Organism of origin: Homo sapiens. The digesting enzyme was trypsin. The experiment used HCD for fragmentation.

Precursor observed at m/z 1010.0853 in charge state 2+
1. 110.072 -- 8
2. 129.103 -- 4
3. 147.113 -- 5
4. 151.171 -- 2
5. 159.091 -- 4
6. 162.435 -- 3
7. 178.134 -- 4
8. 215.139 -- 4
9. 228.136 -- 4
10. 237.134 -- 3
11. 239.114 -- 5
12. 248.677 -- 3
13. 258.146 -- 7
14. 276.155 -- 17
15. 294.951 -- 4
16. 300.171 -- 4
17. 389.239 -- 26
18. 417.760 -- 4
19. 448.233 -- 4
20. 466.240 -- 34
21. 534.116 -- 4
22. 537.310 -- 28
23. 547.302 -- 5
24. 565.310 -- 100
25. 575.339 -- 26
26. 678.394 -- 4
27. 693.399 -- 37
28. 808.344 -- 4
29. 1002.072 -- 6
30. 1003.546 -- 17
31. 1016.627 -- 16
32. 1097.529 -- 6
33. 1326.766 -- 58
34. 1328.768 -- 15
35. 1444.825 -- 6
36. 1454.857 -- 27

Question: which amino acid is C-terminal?
Lysine (K).

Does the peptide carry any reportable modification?
No, none.

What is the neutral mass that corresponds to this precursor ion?
The calculation (m/z − 1.00728) × 2 returns 2018.156 Da.

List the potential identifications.
LNTHVKPLIWIESVIEK
Confidence in the match: secure, 99%

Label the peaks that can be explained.
b5 at 565.310; y11 at 1326.766; b6 at 693.399; b4 at 466.240; a5 at 537.310; y12 at 1454.857; y3 at 389.239; y5 at 575.339; y2 at 276.155; y8 at 1003.546; b9 at 1016.627; imm H at 110.072; y2-H2O at 258.146; b12 at 1444.825; y1 at 147.113; internal TH at 239.114; b5-H2O at 547.302; b4-H2O at 448.233; y1-H2O at 129.103; b2 at 228.136; imm W at 159.091; internal IW at 300.171; internal HV at 237.134

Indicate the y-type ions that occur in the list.
y1, y2, y3, y5, y8, y11 and y12.

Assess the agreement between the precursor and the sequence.
m/z (calc) = 1010.0855; error = -0.2 ppm.

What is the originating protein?
AP-1 complex subunit mu-1 (AP1M1, Q9BXS5), residues 269 to 285.